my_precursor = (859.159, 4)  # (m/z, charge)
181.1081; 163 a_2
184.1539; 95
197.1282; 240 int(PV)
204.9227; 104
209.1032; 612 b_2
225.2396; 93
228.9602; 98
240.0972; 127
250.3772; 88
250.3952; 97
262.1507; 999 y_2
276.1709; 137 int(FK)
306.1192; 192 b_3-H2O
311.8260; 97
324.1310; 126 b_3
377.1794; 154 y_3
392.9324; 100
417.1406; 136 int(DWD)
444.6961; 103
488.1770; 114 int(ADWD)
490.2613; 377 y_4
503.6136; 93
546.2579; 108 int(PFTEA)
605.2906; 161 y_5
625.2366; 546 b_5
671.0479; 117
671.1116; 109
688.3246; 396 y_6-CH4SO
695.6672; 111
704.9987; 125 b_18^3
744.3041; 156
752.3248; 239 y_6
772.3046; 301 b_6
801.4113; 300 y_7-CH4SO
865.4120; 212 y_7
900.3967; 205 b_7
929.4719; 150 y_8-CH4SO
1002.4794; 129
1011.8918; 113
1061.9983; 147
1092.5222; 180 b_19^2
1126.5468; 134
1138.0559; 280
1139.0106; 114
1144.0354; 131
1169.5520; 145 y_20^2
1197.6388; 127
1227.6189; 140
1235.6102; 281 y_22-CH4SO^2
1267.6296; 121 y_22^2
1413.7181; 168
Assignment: HADWDFKPVSEIGRPFTEAEQQIM(+15.99)DIDSR
Confidence: 0.99
PTMs: oxidation on M24; Theoretical neutral mass: 3432.6045 Da; Backbone bonds with an ion: 14 of 28; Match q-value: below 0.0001; Species: Chlorobaculum tepidum; Observed mass: 3432.607 Da; Residues the ladder does not order: H1-A2, W4-D5, P8-V9, S10-E18, E20-Q22, S28-R29

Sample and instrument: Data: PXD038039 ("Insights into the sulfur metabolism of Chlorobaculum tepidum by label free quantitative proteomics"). The sample was sourced from Chlorobaculum tepidum TLS. Experimental condition: material: whole cell lysate; time: 20 hours post incubation. Enzymatic digestion was performed using trypsin. Note that fragmentation was by HCD.